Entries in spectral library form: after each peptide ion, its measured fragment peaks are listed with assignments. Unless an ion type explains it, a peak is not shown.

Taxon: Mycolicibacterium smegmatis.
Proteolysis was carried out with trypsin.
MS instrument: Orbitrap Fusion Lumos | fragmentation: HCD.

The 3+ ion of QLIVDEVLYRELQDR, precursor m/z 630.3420
'175.118' '15' "y1"
'185.164' '3' "internal IV-CO"
'213.158' '3' "internal IV"
'214.154' '17' "a2"
'224.139' '19' "b2-H2O"
'225.122' '4' "b2-NH3"
'242.149' '11' "b2"
'337.222' '5' "b3-H2O"
'338.206' '10' "b3-NH3"
'344.144' '4' "internal VDE"
'355.233' '6' "b3"
'418.202' '2' "y3"
'437.272' '2' "b4-NH3"
'490.249' '3' "y7^2"
'490.754' '3' "y7^2 13C"
'531.287' '4' "y4"
'546.792' '6' "y8^2"
'551.316' '4' "b5-H2O"
'596.326' '14' "y9^2"
'624.337' '92' "prec-H2O^3"
'660.847' '39' "y10^2"
'718.360' '95' "y11^2"
'767.894' '100' "y12^2"
'824.436' '86' "y13^2"
'880.978' '8' "y14^2"
'1075.551' '2' "y8-NH3"
Conf.: almost certain, 99%